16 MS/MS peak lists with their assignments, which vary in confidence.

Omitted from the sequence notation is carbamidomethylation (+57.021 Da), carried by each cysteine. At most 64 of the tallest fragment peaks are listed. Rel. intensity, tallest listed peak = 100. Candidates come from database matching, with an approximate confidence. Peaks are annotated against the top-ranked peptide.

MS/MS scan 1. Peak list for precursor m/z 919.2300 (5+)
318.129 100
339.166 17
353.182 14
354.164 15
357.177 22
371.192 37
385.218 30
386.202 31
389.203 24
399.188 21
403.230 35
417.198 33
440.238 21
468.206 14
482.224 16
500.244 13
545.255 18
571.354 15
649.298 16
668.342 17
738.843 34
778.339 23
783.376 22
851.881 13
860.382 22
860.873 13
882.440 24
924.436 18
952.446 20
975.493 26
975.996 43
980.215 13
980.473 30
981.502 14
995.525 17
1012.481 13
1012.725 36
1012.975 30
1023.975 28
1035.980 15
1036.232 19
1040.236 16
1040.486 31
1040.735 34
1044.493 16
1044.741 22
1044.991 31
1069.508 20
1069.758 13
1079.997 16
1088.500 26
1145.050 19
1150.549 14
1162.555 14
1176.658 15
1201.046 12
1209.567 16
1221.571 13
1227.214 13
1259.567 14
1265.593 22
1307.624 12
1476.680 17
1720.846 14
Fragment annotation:
ion	m/z
y3 +QQK	403.230
y5 +MD	649.298
y6 +E	778.339
y9 +RLD	1162.555
y12 +AQD	1476.680
y12(2+)	738.843
y14(2+) +QD	860.382
y15(2+) +K	924.436
y17(2+) +AQ	1023.975
y18(2+) +E	1088.500
y19(2+) +L	1145.050
y20(2+) +E	1209.567
b3 +TSE	318.129
b4 +V	417.198
b5 +Q	545.255
y3-H2O	385.218
y3-NH3	386.202
y4-H2O	500.244
y10-H2O	1259.567
y14-NH3(2+)	851.881
y18-NH3(2+)	1079.997
y20-NH3(2+)	1201.046
b4-H2O	399.188
a4	389.203
internal EVQ-H2O	339.166
internal QEL-H2O	353.182
internal EVQ	357.177
internal QEL	371.192
Plausible peptides:
- TSEVQELQNDLDRETSSLQELEAQKQDAQDRLDEMDQQK at M+1 (30%)
- TSEVQELQN[+0.9840]DLDRETSSLQELEAQKQDAQDRLDEMDQQK (25%)
- TSEVQELQ[+0.9840]NDLDRETSSLQELEAQKQDAQDRLDEMDQQK (20%)
- TSEVQELQNDLDRETSSLQ[+0.9840]ELEAQKQDAQDRLDEMDQQK (15%)

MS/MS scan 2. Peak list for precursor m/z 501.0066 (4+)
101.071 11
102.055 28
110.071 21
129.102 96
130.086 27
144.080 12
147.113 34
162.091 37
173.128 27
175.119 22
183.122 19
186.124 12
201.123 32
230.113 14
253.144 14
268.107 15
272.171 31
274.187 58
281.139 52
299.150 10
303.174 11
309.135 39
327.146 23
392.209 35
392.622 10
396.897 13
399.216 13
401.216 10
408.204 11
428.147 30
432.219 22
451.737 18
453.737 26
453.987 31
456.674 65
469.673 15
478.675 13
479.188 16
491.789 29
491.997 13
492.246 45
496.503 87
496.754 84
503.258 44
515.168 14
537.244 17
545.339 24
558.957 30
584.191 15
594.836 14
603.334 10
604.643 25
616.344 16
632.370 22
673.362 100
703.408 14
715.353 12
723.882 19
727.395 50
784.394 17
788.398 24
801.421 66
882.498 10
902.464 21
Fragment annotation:
ion	m/z
y1 +K	147.113
y5	545.339
y6 +S	632.370
y7 +A	703.408
y12(2+)	594.836
y12(3+)	396.897
y14(2+) +EE	723.882
y15(2+) +E	788.398
y16(3+) +V	558.957
y17(3+) +H	604.643
y17(4+)	453.737
b2 +[+42.0106]-FH	327.146
y1-H2O	129.102
y1-NH3	130.086
y8-NH3	801.421
b2-H2O	309.135
b3-H2O	408.204
b4-H2O	537.244
a1	162.091
a2	299.150
precursor-H2O(4+)	496.503
precursor-NH3(4+)	496.754
imm(E)	102.055
imm(H)	110.071
y17(4+) isotope	453.987
Plausible peptides:
- [+42.0106]-FHVEEEGKGKDASGNKVK (99%)

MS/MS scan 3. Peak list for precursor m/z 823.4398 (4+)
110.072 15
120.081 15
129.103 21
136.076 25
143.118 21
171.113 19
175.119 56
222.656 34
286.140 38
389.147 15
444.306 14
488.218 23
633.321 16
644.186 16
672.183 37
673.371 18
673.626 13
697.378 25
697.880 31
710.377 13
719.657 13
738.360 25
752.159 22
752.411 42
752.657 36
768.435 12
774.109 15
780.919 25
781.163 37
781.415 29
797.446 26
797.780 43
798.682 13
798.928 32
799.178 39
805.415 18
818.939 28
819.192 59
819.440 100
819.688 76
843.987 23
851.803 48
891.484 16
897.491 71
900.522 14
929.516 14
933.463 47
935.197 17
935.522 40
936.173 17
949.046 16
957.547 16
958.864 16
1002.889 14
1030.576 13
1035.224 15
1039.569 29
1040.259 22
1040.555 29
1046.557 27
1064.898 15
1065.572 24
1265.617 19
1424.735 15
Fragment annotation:
ion	m/z
y1 +R	175.119
y3 +LR	444.306
y3(2+)	222.656
y13(2+)	843.987
y14(2+) +I	900.522
y15(2+) +N	957.547
y19(3+)	797.446
y20(3+) +Y	851.803
y21(3+) +H	897.491
y23(3+) +AL	958.864
y24(4+) +M	752.159
y25(4+) +D	780.919
b2 +VA	171.113
b3 +D	286.140
b5 +MA	488.218
b7 +LH	738.360
y15-NH3(2+)	949.046
y16-NH3(2+)	1030.576
a2	143.118
precursor-H2O(4+)	818.939
precursor-NH3(4+)	819.192
internal ADMA	389.147
imm(H)	110.072
imm(Y)	136.076
y24(4+) isotope	752.411
y24(4+) 2nd isotope	752.657
y25(4+) isotope	781.163
y25(4+) 2nd isotope	781.415
y19(3+) isotope	797.780
precursor-NH3(4+) isotope	819.440
precursor-NH3(4+) 2nd isotope	819.688
Plausible peptides:
- VADMALHYANKYNIMLVRLNSKWDLRR (90%)

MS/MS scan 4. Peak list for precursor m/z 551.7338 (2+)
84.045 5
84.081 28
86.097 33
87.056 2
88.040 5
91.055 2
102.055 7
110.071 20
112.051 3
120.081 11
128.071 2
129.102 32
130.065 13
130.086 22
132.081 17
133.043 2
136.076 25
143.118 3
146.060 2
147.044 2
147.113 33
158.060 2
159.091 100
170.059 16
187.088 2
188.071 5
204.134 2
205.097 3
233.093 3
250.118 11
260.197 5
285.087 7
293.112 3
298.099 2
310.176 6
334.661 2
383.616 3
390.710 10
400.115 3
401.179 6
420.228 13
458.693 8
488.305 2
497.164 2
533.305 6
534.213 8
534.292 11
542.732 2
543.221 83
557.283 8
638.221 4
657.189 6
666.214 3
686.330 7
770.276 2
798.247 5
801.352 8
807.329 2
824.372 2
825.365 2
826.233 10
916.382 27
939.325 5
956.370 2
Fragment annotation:
ion	m/z
y1 +K	147.113
y2 +L	260.197
y3 +C	420.228
y4 +H	557.283
y5 +E	686.330
y6 +D	801.352
y6(2+)	401.179
y7 +N[+0.9840]	916.382
y7(2+)	458.693
b7	956.370
y1-H2O	129.102
y1-NH3	130.086
y5-H2O(2+)	334.661
b2-NH3	285.087
b3-NH3	400.115
b5-NH3	666.214
b6-NH3	826.233
b7-NH3	939.325
precursor-H2O(2+)	542.732
precursor-NH3(2+)	543.221
internal HC	298.099
internal N[+0.9840]DEH	497.164
imm(E-H2O)	84.045
imm(K-NH3)	84.081
imm(L/I)	86.097
imm(D)	88.040
imm(E)	102.055
imm(H)	110.071
imm(C(cam))	133.043
imm(W)	159.091
Plausible peptides:
- WN[+0.9840]DEHCLK (99%)

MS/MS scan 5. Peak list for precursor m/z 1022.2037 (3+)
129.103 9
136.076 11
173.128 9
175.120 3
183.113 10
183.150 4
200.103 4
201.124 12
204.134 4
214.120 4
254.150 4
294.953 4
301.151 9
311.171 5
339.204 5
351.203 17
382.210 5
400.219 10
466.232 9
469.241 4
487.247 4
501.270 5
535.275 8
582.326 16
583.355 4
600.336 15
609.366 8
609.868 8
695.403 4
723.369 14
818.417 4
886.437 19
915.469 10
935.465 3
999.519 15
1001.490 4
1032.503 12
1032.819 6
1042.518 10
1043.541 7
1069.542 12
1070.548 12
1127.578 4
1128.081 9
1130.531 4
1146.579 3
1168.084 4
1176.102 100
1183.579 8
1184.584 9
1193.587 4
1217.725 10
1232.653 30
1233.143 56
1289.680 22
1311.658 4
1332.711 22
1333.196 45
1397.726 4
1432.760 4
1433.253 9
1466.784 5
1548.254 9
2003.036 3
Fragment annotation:
ion	m/z
y2 +GK	204.134
y3 +F	351.203
y4 +D	466.232
y7 +GSI	723.369
y8 +Y	886.437
y9 +I	999.519
y18(2+)	1042.518
y20(2+) +GI	1127.578
y21(2+) +P	1176.102
y22(2+) +I	1232.653
y24(2+) +SI	1332.711
b2 +VT	201.124
b4 +AQ	400.219
b5 +S	487.247
b6 +I	600.336
y1-H2O	129.103
b2-H2O	183.113
b3-H2O	254.150
b4-H2O	382.210
b5-H2O	469.241
b6-H2O	582.326
b7-H2O	695.403
a2	173.128
internal AQ	200.103
internal TAQ	301.151
imm(Y)	136.076
y20(2+) isotope	1128.081
Plausible peptides:
- VTAQSIIPGILERDQEQSVIYGSIDFGK at M+1 (90%)

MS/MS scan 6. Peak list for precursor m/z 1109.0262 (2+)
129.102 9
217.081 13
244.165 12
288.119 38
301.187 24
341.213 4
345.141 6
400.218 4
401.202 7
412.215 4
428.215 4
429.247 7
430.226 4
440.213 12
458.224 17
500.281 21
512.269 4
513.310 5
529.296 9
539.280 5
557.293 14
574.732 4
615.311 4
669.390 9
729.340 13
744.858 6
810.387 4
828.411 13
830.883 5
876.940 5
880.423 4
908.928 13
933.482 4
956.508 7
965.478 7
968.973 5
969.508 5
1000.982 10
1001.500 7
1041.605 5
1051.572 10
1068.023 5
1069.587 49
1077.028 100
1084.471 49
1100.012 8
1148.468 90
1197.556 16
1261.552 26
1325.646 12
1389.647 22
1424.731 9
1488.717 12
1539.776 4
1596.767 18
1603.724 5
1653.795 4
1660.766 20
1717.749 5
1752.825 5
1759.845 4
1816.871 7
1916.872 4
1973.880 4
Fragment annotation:
ion	m/z
y2 +PK	244.165
y3 +G	301.187
y4 +Q	429.247
y5 +A	500.281
y6 +D	615.311
y10	1148.468
y10(2+)	574.732
y11 +L	1261.552
y12 +K	1389.647
y13 +V	1488.717
y13(2+)	744.858
y14 +D	1603.724
y15 +G	1660.766
y15(2+)	830.883
y16 +V	1759.845
y16(2+)	880.423
y17 +G	1816.871
y17(2+)	908.928
y18(2+) +L	965.478
y19(2+) +A	1000.982
b2 +SE	217.081
b3 +A	288.119
b4 +L	401.202
b5 +G	458.224
b6 +V	557.293
b8 +GD	729.340
b9 +V	828.411
b10 +K	956.508
b11 +L	1069.587
b16	1717.749
b18 +AQ	1916.872
b19 +G	1973.880
y1-H2O	129.102
y4-NH3	412.215
y10-CH4SO	1084.471
y11-CH4SO	1197.556
y12-CH4SO	1325.646
y15-CH4SO	1596.767
b5-H2O	440.213
b6-H2O	539.280
b9-H2O	810.387
b11-H2O	1051.572
a5	430.226
a6	529.296
precursor-CH4SO(2+)	1077.028
precursor-H2O(2+)	1100.012
internal GDVK	400.218
Plausible peptides:
- SEALGVGDVKLPCEM[+15.9949]DAQGPK (99%)

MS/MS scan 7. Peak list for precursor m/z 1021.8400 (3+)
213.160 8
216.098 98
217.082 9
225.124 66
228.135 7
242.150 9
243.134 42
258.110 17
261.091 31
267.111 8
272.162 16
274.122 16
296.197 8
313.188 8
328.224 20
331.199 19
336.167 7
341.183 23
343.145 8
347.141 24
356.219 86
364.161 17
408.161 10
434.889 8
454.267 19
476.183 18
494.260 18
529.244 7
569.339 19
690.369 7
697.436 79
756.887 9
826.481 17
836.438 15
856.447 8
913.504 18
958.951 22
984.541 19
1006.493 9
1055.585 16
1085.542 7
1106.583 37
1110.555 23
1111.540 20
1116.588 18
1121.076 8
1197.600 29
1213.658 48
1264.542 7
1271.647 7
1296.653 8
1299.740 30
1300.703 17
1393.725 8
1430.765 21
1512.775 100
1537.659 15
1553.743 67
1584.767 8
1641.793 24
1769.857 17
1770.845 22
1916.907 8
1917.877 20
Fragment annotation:
ion	m/z
y6	697.436
y7 +E	826.481
y8 +S	913.504
y9 +A	984.541
y10 +A	1055.585
y12 +GT	1213.658
y15 +PSN[+0.9840]	1512.775
y15(2+)	756.887
y16 +E	1641.793
y17 +Q	1769.857
y22(2+)	1121.076
b2 +SQ	216.098
b3 +M	347.141
b4 +E	476.183
internal ISA	272.162
internal MEF	408.161
y17 isotope	1770.845
Plausible peptides:
- SQMEFSISALSIQEPSN[+0.9840]GTAASEPRPLSK (85%)
- SQMEFSISALSIQEPSN[+0.9840]GTAASEPRLPSK (5%)
The peaks leave doubt about the order of one residue pair.

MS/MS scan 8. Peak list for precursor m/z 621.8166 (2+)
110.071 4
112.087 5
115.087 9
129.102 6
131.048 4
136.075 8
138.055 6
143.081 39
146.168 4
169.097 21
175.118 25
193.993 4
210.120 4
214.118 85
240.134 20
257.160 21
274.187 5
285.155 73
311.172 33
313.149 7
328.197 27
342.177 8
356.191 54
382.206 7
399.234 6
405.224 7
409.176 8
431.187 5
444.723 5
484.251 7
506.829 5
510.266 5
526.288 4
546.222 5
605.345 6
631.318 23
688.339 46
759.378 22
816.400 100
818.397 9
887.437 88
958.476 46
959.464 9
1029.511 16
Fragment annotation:
ion	m/z
y1 +R	175.118
y2 +V	274.187
y3 +M	405.224
y5 +PE	631.318
y6 +G	688.339
y7 +A	759.378
y8 +G	816.400
y9 +A	887.437
y10 +A	958.476
y11 +A	1029.511
b2 +AA	143.081
b3 +A	214.118
b4 +A	285.155
b5 +A	356.191
b7 +AG	484.251
y2-NH3	257.160
a2	115.087
a5	328.197
imm(R-NH3)	112.087
Plausible peptides:
- AAAAAAGAGPEMVR (99%)

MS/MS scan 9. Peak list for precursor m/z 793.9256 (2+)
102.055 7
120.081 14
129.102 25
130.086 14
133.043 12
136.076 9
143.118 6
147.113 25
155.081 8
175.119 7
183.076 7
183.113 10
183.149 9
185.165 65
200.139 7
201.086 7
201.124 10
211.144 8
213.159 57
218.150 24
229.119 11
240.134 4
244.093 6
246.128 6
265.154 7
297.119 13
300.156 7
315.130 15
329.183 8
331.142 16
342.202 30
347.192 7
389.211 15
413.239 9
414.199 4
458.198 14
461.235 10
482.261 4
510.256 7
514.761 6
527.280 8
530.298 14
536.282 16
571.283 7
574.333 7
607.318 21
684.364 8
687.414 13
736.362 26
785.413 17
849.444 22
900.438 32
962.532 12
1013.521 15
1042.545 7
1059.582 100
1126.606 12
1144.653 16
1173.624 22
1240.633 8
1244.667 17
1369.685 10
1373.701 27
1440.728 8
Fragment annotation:
ion	m/z
y1 +K	147.113
y2 +A	218.150
y4 +GN	389.211
y5 +F	536.282
y6 +A	607.318
y7 +E	736.362
y8 +L	849.444
y9 +L	962.532
y10 +P	1059.582
y10(2+)	530.298
y11 +N	1173.624
y12 +A	1244.667
y13 +E	1373.701
b2 +IV	213.159
b3 +E	342.202
b4 +A	413.239
b5 +N	527.280
y1-H2O	129.102
y1-NH3	130.086
y2-H2O	200.139
y2-NH3	201.124
y10-NH3	1042.545
b5-NH3	510.256
a2	185.165
internal EA-H2O	183.076
internal PL-CO	183.149
internal EA	201.086
internal PL	211.144
internal VE	229.119
internal EAN-H2O	297.119
internal VEA	300.156
internal EAN	315.130
internal VEAN	414.199
imm(E)	102.055
imm(F)	120.081
Plausible peptides:
- IVEANPLLEAFGNAK at M+1 (90%)

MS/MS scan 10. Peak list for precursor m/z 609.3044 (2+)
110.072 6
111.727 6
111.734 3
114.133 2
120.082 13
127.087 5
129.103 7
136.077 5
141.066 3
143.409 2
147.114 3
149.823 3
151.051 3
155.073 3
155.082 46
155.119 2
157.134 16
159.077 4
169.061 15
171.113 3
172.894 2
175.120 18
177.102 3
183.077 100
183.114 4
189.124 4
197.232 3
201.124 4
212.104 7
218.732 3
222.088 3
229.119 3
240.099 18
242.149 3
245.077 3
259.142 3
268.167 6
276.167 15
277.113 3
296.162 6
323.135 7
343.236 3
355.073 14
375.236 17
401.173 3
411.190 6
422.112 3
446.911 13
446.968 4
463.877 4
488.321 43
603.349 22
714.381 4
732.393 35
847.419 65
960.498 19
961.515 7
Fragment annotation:
ion	m/z
y1 +R	175.120
y2 +T	276.167
y3 +V	375.236
y4 +I	488.321
y5 +D	603.349
y6 +E	732.393
y7 +D	847.419
y8 +I	960.498
y2-NH3	259.142
y6-H2O	714.381
b2-H2O	169.061
b3-H2O	240.099
a2	159.077
internal VT-H2O	183.114
internal VT	201.124
internal ID	229.119
internal DE	245.077
Plausible peptides:
- [+42.0106]-GSAIDEDIVTR (99%)

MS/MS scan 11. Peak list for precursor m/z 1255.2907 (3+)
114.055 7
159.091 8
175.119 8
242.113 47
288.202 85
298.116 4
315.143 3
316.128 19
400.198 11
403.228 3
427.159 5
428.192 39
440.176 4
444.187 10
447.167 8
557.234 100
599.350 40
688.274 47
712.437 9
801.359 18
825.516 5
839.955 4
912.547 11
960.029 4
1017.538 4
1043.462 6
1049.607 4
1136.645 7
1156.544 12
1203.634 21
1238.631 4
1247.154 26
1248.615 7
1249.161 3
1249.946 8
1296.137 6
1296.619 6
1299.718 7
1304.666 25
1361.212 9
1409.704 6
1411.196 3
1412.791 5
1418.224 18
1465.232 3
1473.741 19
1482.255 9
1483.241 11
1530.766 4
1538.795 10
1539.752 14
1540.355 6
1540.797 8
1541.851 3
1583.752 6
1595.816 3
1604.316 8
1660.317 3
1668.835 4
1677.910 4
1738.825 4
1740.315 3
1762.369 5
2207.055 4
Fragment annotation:
ion	m/z
y1 +R	175.119
y2 +I	288.202
y3 +D	403.228
y5 +PV	599.350
y6 +L	712.437
y7 +L	825.516
y8 +S	912.547
y9 +H	1049.607
y10 +S	1136.645
y11 +Y	1299.718
y12 +L	1412.791
y14 +HQ	1677.910
y16(2+) +QL	960.029
y17(2+) +D	1017.538
y20(2+) +PFQ	1203.634
y21(2+) +S	1247.154
y22(2+) +D	1304.666
y23(2+) +L	1361.212
y24(2+) +N	1418.224
y25(2+) +Q	1482.255
y26(2+) +L	1538.795
y27(2+) +M	1604.316
y28(2+) +E	1668.835
b1 +[+42.0106]-A	114.055
b2 +Q	242.113
b3 +W	428.192
b4 +E	557.234
b5 +M	688.274
b6 +L	801.359
b8 +QN	1043.462
b9 +L	1156.544
b29(2+)	1738.825
y21-NH3(2+)	1238.631
y22-NH3(2+)	1296.137
y24-NH3(2+)	1409.704
y25-NH3(2+)	1473.741
y27-NH3(2+)	1595.816
y28-NH3(2+)	1660.317
a3	400.198
internal WE-H2O	298.116
internal QW	315.143
internal WE	316.128
internal QWE	444.187
internal WEM	447.167
imm(W)	159.091
Plausible peptides:
- [+42.0106]-AQWEMLQNLDSPFQDQLHQLYSHSLLPVDIR (99%)

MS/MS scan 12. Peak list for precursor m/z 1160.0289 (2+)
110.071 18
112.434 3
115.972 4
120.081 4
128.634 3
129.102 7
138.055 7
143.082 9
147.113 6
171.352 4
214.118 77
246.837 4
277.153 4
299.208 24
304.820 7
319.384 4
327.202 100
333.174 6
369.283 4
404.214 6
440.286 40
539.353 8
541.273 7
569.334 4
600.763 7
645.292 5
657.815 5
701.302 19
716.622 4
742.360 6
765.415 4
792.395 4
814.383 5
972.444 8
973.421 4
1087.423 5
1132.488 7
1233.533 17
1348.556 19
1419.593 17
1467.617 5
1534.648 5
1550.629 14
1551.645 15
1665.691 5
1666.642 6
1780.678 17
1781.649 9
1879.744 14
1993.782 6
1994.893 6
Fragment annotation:
ion	m/z
y1 +K	147.113
y3 +AD	333.174
y4 +A	404.214
y5 +H	541.273
y6 +C	701.302
y7 +I	814.383
y9 +GT	972.444
y10 +C	1132.488
y11 +T	1233.533
y12 +D	1348.556
y13 +A	1419.593
y14 +M	1550.629
y15 +D	1665.691
y16 +D	1780.678
y17 +V	1879.744
b1 +[+43.0058]-V	143.082
b2 +A	214.118
b3 +I	327.202
b4 +L	440.286
b5 +V	539.353
y1-H2O	129.102
a3	299.208
imm(H)	110.071
y14 isotope	1551.645
Plausible peptides:
- [+43.0058]-VAILVDDMADTCGTICHAADK (99%)

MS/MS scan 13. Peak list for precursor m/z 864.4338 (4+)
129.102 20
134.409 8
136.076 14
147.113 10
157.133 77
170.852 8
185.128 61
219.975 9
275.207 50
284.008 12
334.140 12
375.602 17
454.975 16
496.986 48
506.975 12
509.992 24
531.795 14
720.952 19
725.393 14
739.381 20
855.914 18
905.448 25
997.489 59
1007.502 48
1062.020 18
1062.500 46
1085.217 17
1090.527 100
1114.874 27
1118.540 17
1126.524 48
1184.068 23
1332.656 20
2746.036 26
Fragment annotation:
ion	m/z
y1 +K	147.113
y2 +K	275.207
y5 +WYD	739.381
y16(2+)	997.489
y17(2+) +E	1062.020
y18(2+) +E	1126.524
y27(3+)	1090.527
b2 +LA	185.128
y1-H2O	129.102
a2	157.133
imm(Y)	136.076
Plausible peptides:
- LASYLDKVQALEEANNDLENKIQDWYDKK at M+1 (85%)

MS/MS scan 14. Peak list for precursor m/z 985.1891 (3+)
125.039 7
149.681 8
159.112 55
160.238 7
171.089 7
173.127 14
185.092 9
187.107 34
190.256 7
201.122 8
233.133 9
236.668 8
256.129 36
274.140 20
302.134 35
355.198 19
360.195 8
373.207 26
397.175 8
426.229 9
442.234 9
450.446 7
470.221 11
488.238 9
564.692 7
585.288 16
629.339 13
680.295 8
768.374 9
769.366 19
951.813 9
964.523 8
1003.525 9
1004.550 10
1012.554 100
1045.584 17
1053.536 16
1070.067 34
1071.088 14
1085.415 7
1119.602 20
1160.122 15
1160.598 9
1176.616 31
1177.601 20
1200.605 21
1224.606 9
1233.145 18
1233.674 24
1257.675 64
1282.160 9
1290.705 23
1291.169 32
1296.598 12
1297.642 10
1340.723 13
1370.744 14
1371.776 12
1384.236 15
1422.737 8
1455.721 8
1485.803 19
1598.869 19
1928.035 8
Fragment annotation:
ion	m/z
y9	1045.584
y11 +PD	1257.675
y11(2+)	629.339
y12 +I	1370.744
y13 +D	1485.803
y14 +I	1598.869
y18(2+)	1012.554
y19(2+) +D	1070.067
y20(2+) +V	1119.602
y21(2+) +N	1176.616
y22(2+) +L	1233.145
y23(2+) +D	1290.705
b2 +SV	187.107
b3 +S	274.140
b4 +V	373.207
b5 +D	488.238
y23-NH3(2+)	1282.160
b3-H2O	256.129
b4-H2O	355.198
b5-H2O	470.221
a2	159.112
internal SL-CO	173.127
internal PS	185.092
internal SL	201.122
internal SVD	302.134
Plausible peptides:
- SVSVDLNVDPSLQIDIPDALSERDKVK at M+1 (80%)
- SVSVDLN[+0.9840]VDPSLQIDIPDALSERDKVK (10%)
The extra dalton could be deamidation or an isotope peak.

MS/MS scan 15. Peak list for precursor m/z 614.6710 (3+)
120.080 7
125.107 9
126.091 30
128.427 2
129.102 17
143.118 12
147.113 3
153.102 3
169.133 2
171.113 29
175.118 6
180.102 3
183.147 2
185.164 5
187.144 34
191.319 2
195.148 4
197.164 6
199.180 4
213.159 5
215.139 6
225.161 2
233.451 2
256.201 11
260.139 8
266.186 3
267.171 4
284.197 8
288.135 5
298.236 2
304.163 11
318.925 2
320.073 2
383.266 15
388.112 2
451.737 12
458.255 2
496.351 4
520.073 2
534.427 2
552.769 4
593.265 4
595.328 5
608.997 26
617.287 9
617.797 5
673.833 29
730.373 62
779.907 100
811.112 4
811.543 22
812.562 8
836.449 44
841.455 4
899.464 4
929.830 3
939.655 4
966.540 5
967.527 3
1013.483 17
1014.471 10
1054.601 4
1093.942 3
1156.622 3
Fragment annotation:
ion	m/z
y1 +R	175.118
y2 +E	304.163
y9(2+)	552.769
y10(2+) +E	617.287
y11(2+) +I	673.833
y12(2+) +I	730.373
y13(2+) +V	779.907
y14(2+) +L	836.449
b1 +[+42.0106]-K	171.113
b2 +L	284.197
b3 +V	383.266
b4 +I	496.351
b2-H2O	266.186
b2-NH3	267.171
a1	143.118
a2	256.201
precursor-NH3(3+)	608.997
internal LV-CO	185.164
internal LV	213.159
Plausible peptides:
- [+42.0106]-KLVIIEGDLERTEER (99%)

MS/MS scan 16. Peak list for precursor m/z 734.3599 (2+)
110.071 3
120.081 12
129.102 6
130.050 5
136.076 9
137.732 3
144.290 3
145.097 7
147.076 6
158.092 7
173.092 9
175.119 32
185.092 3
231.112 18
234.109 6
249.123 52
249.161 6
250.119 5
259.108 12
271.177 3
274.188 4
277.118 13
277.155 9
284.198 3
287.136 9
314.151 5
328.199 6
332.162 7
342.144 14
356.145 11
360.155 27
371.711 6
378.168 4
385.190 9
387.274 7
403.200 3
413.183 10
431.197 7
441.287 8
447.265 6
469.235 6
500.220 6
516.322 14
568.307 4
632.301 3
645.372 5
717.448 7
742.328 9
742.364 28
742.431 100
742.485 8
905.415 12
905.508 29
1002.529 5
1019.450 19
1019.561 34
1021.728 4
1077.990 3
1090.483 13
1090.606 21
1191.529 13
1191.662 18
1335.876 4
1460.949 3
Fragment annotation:
ion	m/z
y1 +R	175.119
y2 +V	274.188
y3 +I	387.274
y4 +E	516.322
y5 +E	645.372
y6(2+) +P	371.711
b2 +EF	277.118
b3 +T	378.168
y1-NH3	158.092
b2-H2O	259.108
b3-H2O	360.155
b4-H2O	431.197
a2	249.123
internal TAN	287.136
internal PEE	356.145
internal PEEI	469.235
imm(F)	120.081
imm(Y)	136.076
Plausible peptides:
- EFTANYPEEIVR (99%)

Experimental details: The specimen is from Homo sapiens. Digestion: trypsin. The spectra were recorded with HCD fragmentation.